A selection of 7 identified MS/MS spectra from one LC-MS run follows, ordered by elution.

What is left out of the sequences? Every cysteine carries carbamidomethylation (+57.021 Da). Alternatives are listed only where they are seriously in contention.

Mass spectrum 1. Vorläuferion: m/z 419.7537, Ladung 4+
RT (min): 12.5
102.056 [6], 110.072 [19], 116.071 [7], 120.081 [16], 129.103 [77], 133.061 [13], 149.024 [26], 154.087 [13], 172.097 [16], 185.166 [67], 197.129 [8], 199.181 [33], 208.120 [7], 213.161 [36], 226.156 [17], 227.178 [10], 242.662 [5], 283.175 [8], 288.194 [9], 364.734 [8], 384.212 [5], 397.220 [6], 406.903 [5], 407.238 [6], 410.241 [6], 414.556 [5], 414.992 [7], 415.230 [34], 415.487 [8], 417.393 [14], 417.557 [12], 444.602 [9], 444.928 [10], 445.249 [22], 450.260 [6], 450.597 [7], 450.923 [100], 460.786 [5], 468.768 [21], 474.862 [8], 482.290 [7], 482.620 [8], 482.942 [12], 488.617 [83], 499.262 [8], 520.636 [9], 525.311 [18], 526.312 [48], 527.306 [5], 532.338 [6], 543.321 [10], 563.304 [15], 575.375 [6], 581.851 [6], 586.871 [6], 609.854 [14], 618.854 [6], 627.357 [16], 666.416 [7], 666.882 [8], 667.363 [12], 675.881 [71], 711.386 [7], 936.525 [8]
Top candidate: VLLPKKTESHKPGKN
ID confidence: firm
Not ruled out: none close
Modified residues: none
Formula: C75H130N22O21
Calculated monoisotopic mass: 1674.9781 Da
Precursor mass error: +4.5 ppm
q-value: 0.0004
Species: Homo sapiens
Residues whose order the peaks leave open: T7-E8, S9-H10, P12-K14
Marked peaks:
102.056 [6] "Imm-E", 110.072 [19] "Imm-H", 116.071 [7] "n/a", 120.081 [16] "n/a", 129.103 [77] "n/a", 133.061 [13] "y1", 149.024 [26] "n/a", 154.087 [13] "n/a", 172.097 [16] "n/a", 185.166 [67] "a2", 197.129 [8] "n/a", 199.181 [33] "internal LL-CO", 208.120 [7] "y4 2+", 213.161 [36] "b2", 226.156 [17] "internal PK", 227.178 [10] "internal LL", 242.662 [5] "n/a", 283.175 [8] "internal KPG", 288.194 [9] "n/a", 364.734 [8] "n/a", 384.212 [5] "y7 2+", 397.220 [6] "y4-H2O", 406.903 [5] "n/a", 407.238 [6] "n/a", 410.241 [6] "n/a", 414.556 [5] "n/a", 414.992 [7] "n/a", 415.230 [34] "y4", 415.487 [8] "n/a", 417.393 [14] "n/a", 417.557 [12] "n/a", 444.602 [9] "n/a", 444.928 [10] "n/a", 445.249 [22] "n/a", 450.260 [6] "n/a", 450.597 [7] "n/a", 450.923 [100] "y12 3+", 460.786 [5] "n/a", 468.768 [21] "n/a", 474.862 [8] "n/a", 482.290 [7] "n/a", 482.620 [8] "n/a", 482.942 [12] "n/a", 488.617 [83] "y13 3+", 499.262 [8] "y9 2+", 520.636 [9] "n/a", 525.311 [18] "n/a", 526.312 [48] "y14 3+", 527.306 [5] "n/a", 532.338 [6] "n/a", 543.321 [10] "y5", 563.304 [15] "y10 2+", 575.375 [6] "n/a", 581.851 [6] "n/a", 586.871 [6] "n/a", 609.854 [14] "n/a", 618.854 [6] "n/a", 627.357 [16] "y11 2+", 666.416 [7] "n/a", 666.882 [8] "y12-H2O 2+", 667.363 [12] "y12-NH3 2+", 675.881 [71] "y12 2+", 711.386 [7] "n/a", 936.525 [8] "n/a"

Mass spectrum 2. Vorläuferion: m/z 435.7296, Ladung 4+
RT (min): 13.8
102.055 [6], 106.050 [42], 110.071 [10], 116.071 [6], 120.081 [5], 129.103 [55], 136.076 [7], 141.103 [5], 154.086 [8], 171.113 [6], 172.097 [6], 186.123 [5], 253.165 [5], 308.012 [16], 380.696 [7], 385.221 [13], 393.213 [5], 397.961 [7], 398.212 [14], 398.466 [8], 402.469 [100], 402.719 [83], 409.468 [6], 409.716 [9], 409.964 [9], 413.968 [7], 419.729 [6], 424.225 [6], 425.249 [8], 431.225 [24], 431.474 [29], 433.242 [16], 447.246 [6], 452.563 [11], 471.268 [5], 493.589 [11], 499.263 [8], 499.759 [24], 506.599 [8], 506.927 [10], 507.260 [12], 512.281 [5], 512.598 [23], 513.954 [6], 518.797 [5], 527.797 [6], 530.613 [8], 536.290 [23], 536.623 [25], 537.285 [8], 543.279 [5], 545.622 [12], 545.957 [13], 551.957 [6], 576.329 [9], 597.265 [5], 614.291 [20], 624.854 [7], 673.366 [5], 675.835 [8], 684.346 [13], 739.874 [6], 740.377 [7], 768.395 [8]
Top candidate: LRDNDKTRYMGKGVS
ID confidence: firm
Not ruled out: none close
Modified residues: none
Formula: C72H122N24O24S
Calculated monoisotopic mass: 1738.8785 Da
Precursor mass error: +6.2 ppm
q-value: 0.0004
Species: Homo sapiens
Residues whose order the peaks leave open: L1-D3, T7-G11
Marked peaks:
102.055 [6] "n/a", 106.050 [42] "y1", 110.071 [10] "n/a", 116.071 [6] "n/a", 120.081 [5] "n/a", 129.103 [55] "n/a", 136.076 [7] "Imm-Y", 141.103 [5] "n/a", 154.086 [8] "n/a", 171.113 [6] "n/a", 172.097 [6] "n/a", 186.123 [5] "n/a", 253.165 [5] "b2-NH3", 308.012 [16] "n/a", 380.696 [7] "n/a", 385.221 [13] "b3", 393.213 [5] "n/a", 397.961 [7] "n/a", 398.212 [14] "n/a", 398.466 [8] "n/a", 402.469 [100] "n/a", 402.719 [83] "n/a", 409.468 [6] "n/a", 409.716 [9] "n/a", 409.964 [9] "n/a", 413.968 [7] "n/a", 419.729 [6] "n/a", 424.225 [6] "n/a", 425.249 [8] "n/a", 431.225 [24] "precursor-H2O 4+", 431.474 [29] "precursor-NH3 4+", 433.242 [16] "n/a", 447.246 [6] "n/a", 452.563 [11] "y12 3+", 471.268 [5] "a4", 493.589 [11] "b12 3+", 499.263 [8] "b4", 499.759 [24] "y9 2+", 506.599 [8] "n/a", 506.927 [10] "n/a", 507.260 [12] "n/a", 512.281 [5] "n/a", 512.598 [23] "b13 3+", 513.954 [6] "n/a", 518.797 [5] "n/a", 527.797 [6] "n/a", 530.613 [8] "n/a", 536.290 [23] "n/a", 536.623 [25] "n/a", 537.285 [8] "n/a", 543.279 [5] "n/a", 545.622 [12] "b14 3+", 545.957 [13] "b14 3+ isotope", 551.957 [6] "n/a", 576.329 [9] "n/a", 597.265 [5] "b5-NH3", 614.291 [20] "b5", 624.854 [7] "n/a", 673.366 [5] "n/a", 675.835 [8] "b11 2+", 684.346 [13] "n/a", 739.874 [6] "n/a", 740.377 [7] "n/a", 768.395 [8] "b13 2+"

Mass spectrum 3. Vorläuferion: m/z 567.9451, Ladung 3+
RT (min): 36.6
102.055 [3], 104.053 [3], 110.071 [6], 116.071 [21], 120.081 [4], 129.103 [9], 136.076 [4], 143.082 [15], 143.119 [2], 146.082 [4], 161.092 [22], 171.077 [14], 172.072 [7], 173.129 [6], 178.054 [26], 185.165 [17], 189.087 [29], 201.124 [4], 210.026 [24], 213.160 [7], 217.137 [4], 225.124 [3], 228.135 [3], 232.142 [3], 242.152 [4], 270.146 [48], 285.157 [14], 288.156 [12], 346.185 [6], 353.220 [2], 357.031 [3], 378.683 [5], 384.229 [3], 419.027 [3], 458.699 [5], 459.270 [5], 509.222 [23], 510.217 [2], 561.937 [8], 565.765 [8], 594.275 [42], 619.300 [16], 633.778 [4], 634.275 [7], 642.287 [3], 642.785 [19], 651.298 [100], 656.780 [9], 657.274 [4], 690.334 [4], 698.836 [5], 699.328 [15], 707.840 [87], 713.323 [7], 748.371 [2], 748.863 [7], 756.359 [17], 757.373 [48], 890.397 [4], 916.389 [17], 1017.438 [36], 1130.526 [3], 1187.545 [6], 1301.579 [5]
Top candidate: STVINGITCHCINGR
ID confidence: firm
Not ruled out: none close
Modified residues: only the fixed ones
Formula: C68H116N24O23S2
Calculated monoisotopic mass: 1700.8087 Da
Precursor mass error: +2.8 ppm
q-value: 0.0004
Species: Homo sapiens
Residues whose order the peaks leave open: S1-T2, G14-R15
Marked peaks:
102.055 [3] "n/a", 104.053 [3] "n/a", 110.071 [6] "Imm-H", 116.071 [21] "n/a", 120.081 [4] "n/a", 129.103 [9] "n/a", 136.076 [4] "n/a", 143.082 [15] "n/a", 143.119 [2] "n/a", 146.082 [4] "n/a", 161.092 [22] "a2", 171.077 [14] "b2-H2O", 172.072 [7] "internal NG", 173.129 [6] "internal TV-CO", 178.054 [26] "n/a", 185.165 [17] "internal VI-CO", 189.087 [29] "b2", 201.124 [4] "internal TV", 210.026 [24] "n/a", 213.160 [7] "internal VI", 217.137 [4] "n/a", 225.124 [3] "n/a", 228.135 [3] "internal IN", 232.142 [3] "y2", 242.152 [4] "n/a", 270.146 [48] "b3-H2O", 285.157 [14] "internal ING", 288.156 [12] "b3", 346.185 [6] "y3", 353.220 [2] "n/a", 357.031 [3] "n/a", 378.683 [5] "y6 2+", 384.229 [3] "n/a", 419.027 [3] "n/a", 458.699 [5] "y7 2+", 459.270 [5] "y4", 509.222 [23] "y8 2+", 510.217 [2] "n/a", 561.937 [8] "precursor-H2O 3+", 565.765 [8] "y9 2+", 594.275 [42] "y10 2+", 619.300 [16] "y5", 633.778 [4] "n/a", 634.275 [7] "n/a", 642.287 [3] "y11-H2O 2+", 642.785 [19] "y11-NH3 2+", 651.298 [100] "y11 2+", 656.780 [9] "n/a", 657.274 [4] "n/a", 690.334 [4] "n/a", 698.836 [5] "y12-H2O 2+", 699.328 [15] "y12-NH3 2+", 707.840 [87] "y12 2+", 713.323 [7] "n/a", 748.371 [2] "y13-H2O 2+", 748.863 [7] "y13-NH3 2+", 756.359 [17] "y6", 757.373 [48] "y13 2+", 890.397 [4] "n/a", 916.389 [17] "y7", 1017.438 [36] "y8", 1130.526 [3] "y9", 1187.545 [6] "y10", 1301.579 [5] "y11"

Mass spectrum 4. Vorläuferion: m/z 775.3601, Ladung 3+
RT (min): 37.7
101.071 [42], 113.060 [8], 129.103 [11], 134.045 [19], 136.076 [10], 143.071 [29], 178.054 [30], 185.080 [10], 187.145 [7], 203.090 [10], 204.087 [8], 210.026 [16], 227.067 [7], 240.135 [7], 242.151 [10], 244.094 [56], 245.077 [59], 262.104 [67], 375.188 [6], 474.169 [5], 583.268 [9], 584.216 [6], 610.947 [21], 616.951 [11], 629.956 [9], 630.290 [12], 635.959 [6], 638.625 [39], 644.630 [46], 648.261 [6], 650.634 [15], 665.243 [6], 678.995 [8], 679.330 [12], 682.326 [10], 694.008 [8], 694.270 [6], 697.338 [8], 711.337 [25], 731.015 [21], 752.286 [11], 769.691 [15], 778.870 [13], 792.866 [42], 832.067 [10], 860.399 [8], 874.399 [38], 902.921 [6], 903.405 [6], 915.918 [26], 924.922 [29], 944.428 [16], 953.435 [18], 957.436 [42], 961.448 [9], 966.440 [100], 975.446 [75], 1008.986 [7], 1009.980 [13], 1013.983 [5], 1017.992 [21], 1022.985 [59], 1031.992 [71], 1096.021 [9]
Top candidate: [-17.0265]-QKQGPGPSRDYSHYYTTIQD
ID confidence: good
Not ruled out: none close
Modified residues: cyclisation to pyroglutamate on the N-terminus
Formula: C102H146N28O35
Calculated monoisotopic mass: 2323.0505 Da
Precursor mass error: +3.4 ppm
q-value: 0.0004
Species: Homo sapiens
Residues whose order the peaks leave open: Q1-K2, Q3-H13
Marked peaks:
101.071 [42] "Imm-Q", 113.060 [8] "n/a", 129.103 [11] "n/a", 134.045 [19] "y1", 136.076 [10] "Imm-Y", 143.071 [29] "n/a", 178.054 [30] "n/a", 185.080 [10] "n/a", 187.145 [7] "n/a", 203.090 [10] "n/a", 204.087 [8] "n/a", 210.026 [16] "n/a", 227.067 [7] "n/a", 240.135 [7] "b2", 242.151 [10] "internal IQ", 244.094 [56] "y2-H2O", 245.077 [59] "y2-NH3", 262.104 [67] "y2", 375.188 [6] "y3", 474.169 [5] "n/a", 583.268 [9] "n/a", 584.216 [6] "n/a", 610.947 [21] "n/a", 616.951 [11] "n/a", 629.956 [9] "n/a", 630.290 [12] "n/a", 635.959 [6] "n/a", 638.625 [39] "n/a", 644.630 [46] "n/a", 648.261 [6] "n/a", 650.634 [15] "n/a", 665.243 [6] "n/a", 678.995 [8] "n/a", 679.330 [12] "n/a", 682.326 [10] "n/a", 694.008 [8] "n/a", 694.270 [6] "n/a", 697.338 [8] "n/a", 711.337 [25] "b13 2+", 731.015 [21] "n/a", 752.286 [11] "n/a", 769.691 [15] "precursor-NH3 3+", 778.870 [13] "n/a", 792.866 [42] "b14 2+", 832.067 [10] "n/a", 860.399 [8] "n/a", 874.399 [38] "b15 2+", 902.921 [6] "n/a", 903.405 [6] "y7", 915.918 [26] "b16-H2O 2+", 924.922 [29] "b16 2+", 944.428 [16] "n/a", 953.435 [18] "n/a", 957.436 [42] "n/a", 961.448 [9] "n/a", 966.440 [100] "b17-H2O 2+", 975.446 [75] "b17 2+", 1008.986 [7] "n/a", 1009.980 [13] "n/a", 1013.983 [5] "n/a", 1017.992 [21] "n/a", 1022.985 [59] "b18-H2O 2+", 1031.992 [71] "b18 2+", 1096.021 [9] "b19 2+"

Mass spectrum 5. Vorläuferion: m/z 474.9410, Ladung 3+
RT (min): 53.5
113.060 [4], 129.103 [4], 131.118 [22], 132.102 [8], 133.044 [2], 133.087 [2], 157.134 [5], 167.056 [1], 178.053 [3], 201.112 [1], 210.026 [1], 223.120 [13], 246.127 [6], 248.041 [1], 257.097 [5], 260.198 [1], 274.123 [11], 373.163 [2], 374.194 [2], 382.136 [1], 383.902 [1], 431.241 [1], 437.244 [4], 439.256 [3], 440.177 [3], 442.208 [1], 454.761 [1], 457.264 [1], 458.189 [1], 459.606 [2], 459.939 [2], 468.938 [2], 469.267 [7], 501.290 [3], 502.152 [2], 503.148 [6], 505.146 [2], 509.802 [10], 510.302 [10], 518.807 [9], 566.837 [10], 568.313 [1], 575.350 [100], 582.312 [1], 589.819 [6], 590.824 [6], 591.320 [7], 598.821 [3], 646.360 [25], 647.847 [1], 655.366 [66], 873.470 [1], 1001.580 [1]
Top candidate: LCPGRIRYFKI
ID confidence: good
Not ruled out: none close
Modified residues: only the fixed ones
Formula: C66H107N19O14S
Calculated monoisotopic mass: 1421.7966 Da
Precursor mass error: +3.2 ppm
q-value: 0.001
Species: Bos taurus
Residues whose order the peaks leave open: P3-F9
Marked peaks:
113.060 [4] "n/a", 129.103 [4] "n/a", 131.118 [22] "n/a", 132.102 [8] "y1", 133.044 [2] "Imm-C(cam)", 133.087 [2] "n/a", 157.134 [5] "n/a", 167.056 [1] "n/a", 178.053 [3] "n/a", 201.112 [1] "n/a", 210.026 [1] "n/a", 223.120 [13] "n/a", 246.127 [6] "a2", 248.041 [1] "n/a", 257.097 [5] "n/a", 260.198 [1] "y2", 274.123 [11] "b2", 373.163 [2] "n/a", 374.194 [2] "n/a", 382.136 [1] "n/a", 383.902 [1] "y9 3+", 431.241 [1] "n/a", 437.244 [4] "y10 3+", 439.256 [3] "n/a", 440.177 [3] "n/a", 442.208 [1] "n/a", 454.761 [1] "n/a", 457.264 [1] "n/a", 458.189 [1] "n/a", 459.606 [2] "n/a", 459.939 [2] "n/a", 468.938 [2] "precursor-H2O 3+", 469.267 [7] "precursor-NH3 3+", 501.290 [3] "n/a", 502.152 [2] "n/a", 503.148 [6] "n/a", 505.146 [2] "n/a", 509.802 [10] "n/a", 510.302 [10] "n/a", 518.807 [9] "n/a", 566.837 [10] "y9-NH3 2+", 568.313 [1] "n/a", 575.350 [100] "y9 2+", 582.312 [1] "b9 2+", 589.819 [6] "n/a", 590.824 [6] "n/a", 591.320 [7] "n/a", 598.821 [3] "n/a", 646.360 [25] "b10 2+", 647.847 [1] "n/a", 655.366 [66] "y10 2+", 873.470 [1] "n/a", 1001.580 [1] "n/a"

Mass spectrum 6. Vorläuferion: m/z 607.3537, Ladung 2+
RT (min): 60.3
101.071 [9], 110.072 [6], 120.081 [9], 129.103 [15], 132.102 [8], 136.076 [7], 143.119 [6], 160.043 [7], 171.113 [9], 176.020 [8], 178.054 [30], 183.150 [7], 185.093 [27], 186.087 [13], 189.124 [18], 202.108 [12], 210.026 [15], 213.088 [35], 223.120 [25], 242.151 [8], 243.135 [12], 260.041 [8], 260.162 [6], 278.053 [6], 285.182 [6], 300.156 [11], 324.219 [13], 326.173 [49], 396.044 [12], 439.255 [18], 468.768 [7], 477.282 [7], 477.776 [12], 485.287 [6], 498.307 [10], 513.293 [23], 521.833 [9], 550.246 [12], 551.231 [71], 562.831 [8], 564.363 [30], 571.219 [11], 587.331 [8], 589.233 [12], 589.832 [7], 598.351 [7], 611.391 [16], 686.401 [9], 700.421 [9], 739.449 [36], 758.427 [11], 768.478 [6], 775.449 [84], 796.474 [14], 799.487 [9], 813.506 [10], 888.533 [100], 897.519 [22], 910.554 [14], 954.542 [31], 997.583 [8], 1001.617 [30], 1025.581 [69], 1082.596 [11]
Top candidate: DPILYRPVAVA
ID confidence: firm
Not ruled out: none close
Modified residues: none
Formula: C57H92N14O15
Calculated monoisotopic mass: 1212.6867 Da
Precursor mass error: +5.1 ppm
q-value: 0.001
Species: Homo sapiens
Residues whose order the peaks leave open: D1-P2, Y5-R6, P7-V8
Marked peaks:
101.071 [9] "n/a", 110.072 [6] "n/a", 120.081 [9] "n/a", 129.103 [15] "n/a", 132.102 [8] "n/a", 136.076 [7] "Imm-Y", 143.119 [6] "n/a", 160.043 [7] "n/a", 171.113 [9] "y2-H2O", 176.020 [8] "n/a", 178.054 [30] "n/a", 183.150 [7] "n/a", 185.093 [27] "a2", 186.087 [13] "n/a", 189.124 [18] "y2", 202.108 [12] "n/a", 210.026 [15] "n/a", 213.088 [35] "b2", 223.120 [25] "n/a", 242.151 [8] "y3-H2O", 243.135 [12] "n/a", 260.041 [8] "n/a", 260.162 [6] "y3", 278.053 [6] "n/a", 285.182 [6] "n/a", 300.156 [11] "n/a", 324.219 [13] "n/a", 326.173 [49] "b3", 396.044 [12] "n/a", 439.255 [18] "b4", 468.768 [7] "b8-H2O 2+", 477.282 [7] "n/a", 477.776 [12] "b8 2+", 485.287 [6] "n/a", 498.307 [10] "n/a", 513.293 [23] "b9 2+", 521.833 [9] "n/a", 550.246 [12] "n/a", 551.231 [71] "n/a", 562.831 [8] "b10 2+", 564.363 [30] "n/a", 571.219 [11] "n/a", 587.331 [8] "n/a", 589.233 [12] "n/a", 589.832 [7] "n/a", 598.351 [7] "precursor-H2O 2+", 611.391 [16] "n/a", 686.401 [9] "n/a", 700.421 [9] "n/a", 739.449 [36] "n/a", 758.427 [11] "b6", 768.478 [6] "n/a", 775.449 [84] "y7", 796.474 [14] "n/a", 799.487 [9] "n/a", 813.506 [10] "n/a", 888.533 [100] "y8", 897.519 [22] "n/a", 910.554 [14] "n/a", 954.542 [31] "b8", 997.583 [8] "a9", 1001.617 [30] "y9", 1025.581 [69] "b9", 1082.596 [11] "n/a"

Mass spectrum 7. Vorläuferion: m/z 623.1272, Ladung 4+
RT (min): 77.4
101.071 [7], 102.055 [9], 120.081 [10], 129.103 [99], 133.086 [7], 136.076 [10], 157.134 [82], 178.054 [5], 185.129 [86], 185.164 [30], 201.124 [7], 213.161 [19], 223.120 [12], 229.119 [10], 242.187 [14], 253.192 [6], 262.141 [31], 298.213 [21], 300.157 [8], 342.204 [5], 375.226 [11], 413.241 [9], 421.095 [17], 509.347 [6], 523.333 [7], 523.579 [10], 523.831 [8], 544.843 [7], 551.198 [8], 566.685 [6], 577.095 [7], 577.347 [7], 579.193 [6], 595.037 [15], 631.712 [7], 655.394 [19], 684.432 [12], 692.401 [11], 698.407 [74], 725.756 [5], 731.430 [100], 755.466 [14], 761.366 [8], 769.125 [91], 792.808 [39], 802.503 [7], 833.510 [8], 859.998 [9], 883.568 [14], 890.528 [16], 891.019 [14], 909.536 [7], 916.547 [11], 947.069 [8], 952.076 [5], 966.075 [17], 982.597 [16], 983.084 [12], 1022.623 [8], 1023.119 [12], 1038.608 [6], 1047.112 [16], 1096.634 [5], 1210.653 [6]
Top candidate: LAIVEALNGKEVAAQVKAPLVLKD
ID confidence: firm
Not ruled out: none close
Modified residues: none
Formula: C113H197N29O33
Calculated monoisotopic mass: 2488.4629 Da
Precursor mass error: +6.8 ppm
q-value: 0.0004
Species: Homo sapiens
Residues whose order the peaks leave open: G9-V16, P19-V21, K23-D24
Marked peaks:
101.071 [7] "Imm-Q", 102.055 [9] "Imm-E", 120.081 [10] "n/a", 129.103 [99] "n/a", 133.086 [7] "n/a", 136.076 [10] "n/a", 157.134 [82] "a2", 178.054 [5] "n/a", 185.129 [86] "b2", 185.164 [30] "internal IV-CO", 201.124 [7] "internal VE-CO", 213.161 [19] "internal IV", 223.120 [12] "n/a", 229.119 [10] "internal VE", 242.187 [14] "internal LK", 253.192 [6] "n/a", 262.141 [31] "y2", 298.213 [21] "b3", 300.157 [8] "internal VEA", 342.204 [5] "internal IVE", 375.226 [11] "y3", 413.241 [9] "internal AIVE", 421.095 [17] "n/a", 509.347 [6] "n/a", 523.333 [7] "n/a", 523.579 [10] "n/a", 523.831 [8] "n/a", 544.843 [7] "n/a", 551.198 [8] "n/a", 566.685 [6] "n/a", 577.095 [7] "y22 4+", 577.347 [7] "y22 4+ isotope", 579.193 [6] "n/a", 595.037 [15] "n/a", 631.712 [7] "y18 3+", 655.394 [19] "y19 3+", 684.432 [12] "y6", 692.401 [11] "n/a", 698.407 [74] "y20 3+", 725.756 [5] "n/a", 731.430 [100] "y21 3+", 755.466 [14] "y7", 761.366 [8] "n/a", 769.125 [91] "y22 3+", 792.808 [39] "y23 3+", 802.503 [7] "n/a", 833.510 [8] "y16 2+", 859.998 [9] "n/a", 883.568 [14] "y8", 890.528 [16] "y17 2+", 891.019 [14] "n/a", 909.536 [7] "n/a", 916.547 [11] "n/a", 947.069 [8] "y18 2+", 952.076 [5] "n/a", 966.075 [17] "n/a", 982.597 [16] "y19 2+", 983.084 [12] "n/a", 1022.623 [8] "n/a", 1023.119 [12] "n/a", 1038.608 [6] "y20-NH3 2+", 1047.112 [16] "y20 2+", 1096.634 [5] "y21 2+", 1210.653 [6] "n/a"

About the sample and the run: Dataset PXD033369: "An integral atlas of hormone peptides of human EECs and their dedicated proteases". Material from Homo sapiens was analysed. Lysates: urea lysis, methanol/chloroform peptide extraction; supernatants acidified. Reduction/alkylation, Oasis HLB SPE. Nano-LC C18 (Poroshell 50 cm), 95 min gradient, Orbitrap Exploris 480 DDA, stepped HCD. No protease step here; the peptides were measured undigested. Instrument: Orbitrap Exploris 480.